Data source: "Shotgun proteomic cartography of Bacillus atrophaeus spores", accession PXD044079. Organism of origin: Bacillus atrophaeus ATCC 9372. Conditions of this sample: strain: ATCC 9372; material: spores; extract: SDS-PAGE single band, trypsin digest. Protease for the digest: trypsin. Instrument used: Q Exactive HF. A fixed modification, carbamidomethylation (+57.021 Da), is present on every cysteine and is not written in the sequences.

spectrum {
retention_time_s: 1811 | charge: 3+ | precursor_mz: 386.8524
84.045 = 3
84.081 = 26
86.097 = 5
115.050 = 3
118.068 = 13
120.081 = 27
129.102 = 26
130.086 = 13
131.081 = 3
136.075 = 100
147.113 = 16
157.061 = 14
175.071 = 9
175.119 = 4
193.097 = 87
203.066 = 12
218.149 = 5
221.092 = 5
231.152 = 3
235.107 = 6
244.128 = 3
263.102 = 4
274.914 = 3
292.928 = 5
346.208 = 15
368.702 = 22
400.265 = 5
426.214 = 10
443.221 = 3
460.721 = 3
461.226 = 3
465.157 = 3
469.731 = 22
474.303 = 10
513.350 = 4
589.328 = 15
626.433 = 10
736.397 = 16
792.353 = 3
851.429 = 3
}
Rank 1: GYSDFDKGAAK (confidence 0.99)
PTMs: none | Formula: C51H75N13O18 | Precursor mass error: +0.1 ppm | Bond coverage: 8 of 10 | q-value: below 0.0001 | Protein match: Dehydrogenase (BATR1942_18190, A0ABM5M369) | Organism: Bacillus atrophaeus | Observed mass: 1157.535 Da | Residues the ladder does not order: G1-Y2, G8-A9
Matched peaks: 147.113 = y1, 218.149 = y2, 346.208 = y4, 474.303 = y5, 589.328 = y6, 736.397 = y7, 368.702 = y7++, 851.429 = y8, 426.214 = y8++, 469.731 = y9++, 221.092 = b2, 129.102 = y1-H2O, 130.086 = y1-NH3, 460.721 = y9-H2O++, 193.097 = a2, 175.071 = int. SD-CO, 203.066 = int. SD, 235.107 = int. DF-CO, 244.128 = int. DK, 263.102 = int. DF, 465.157 = int. SDFD, 84.081 = imm(K-NH3), 120.081 = imm(F), 136.075 = imm(Y), 461.226 = y9-H2O++ 13C